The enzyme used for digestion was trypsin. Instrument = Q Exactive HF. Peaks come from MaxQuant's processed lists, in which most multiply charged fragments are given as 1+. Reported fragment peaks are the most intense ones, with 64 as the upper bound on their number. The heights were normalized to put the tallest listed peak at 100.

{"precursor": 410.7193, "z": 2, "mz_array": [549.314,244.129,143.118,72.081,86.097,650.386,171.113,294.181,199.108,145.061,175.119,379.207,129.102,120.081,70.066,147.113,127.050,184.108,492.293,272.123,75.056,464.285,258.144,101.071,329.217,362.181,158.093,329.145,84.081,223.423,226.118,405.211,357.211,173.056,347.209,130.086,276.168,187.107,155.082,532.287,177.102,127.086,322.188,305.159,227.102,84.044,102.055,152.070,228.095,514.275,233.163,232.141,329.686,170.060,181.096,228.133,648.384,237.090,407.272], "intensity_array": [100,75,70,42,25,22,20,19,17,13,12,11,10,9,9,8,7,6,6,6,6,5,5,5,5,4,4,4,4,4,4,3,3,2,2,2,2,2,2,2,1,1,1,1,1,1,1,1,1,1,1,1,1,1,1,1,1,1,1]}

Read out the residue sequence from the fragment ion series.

The precursor appears at m/z 410.7193 with charge 2+; its neutral mass is 819.424 Da.

y ions: C-terminus first, starting mass water plus a proton (19.018):
y1 175.119: +156.101 = R
y2 322.188: +147.069 = F
y3 379.207: +57.019 = G
y4 492.293: +113.086 = L/I
y5 549.314: +57.021 = G
y6 648.384: +99.070 = V
MH+ exceeds the last y ion by 172.05, corresponding to D with the terminal +57.02

Here is the b series, read from the N-terminus and starting from a proton (1.007):
b1 173.056: +172.049 = D with the terminal +57.02
b2 272.123: +99.067 = V
b3 329.145: +57.022 = G

Result: [Carbamidomethyl]-DVGLGFR, 819.424 Da (calculated). The steps do not tell L from I, so the letters chosen there are not shown by the ladders.

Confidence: probable, 85%
Other candidates: D[Carbamidomethyl]VGLGFR [outside chance, 5%]
Peak labels under the best match:
mz,ion
549.314,y5
244.129,a2
143.118,int. GL-CO
72.081,V immonium
86.097,L/I immonium
171.113,int. GL
145.061,a1
175.119,y1
379.207,y3
120.081,F immonium
492.293,y4
272.123,b2
362.181,y3-NH3
158.093,y1-NH3
329.145,b3
173.056,b1
532.287,y5-NH3
322.188,y2
305.159,y2-NH3
228.133,int. GLG
648.384,y6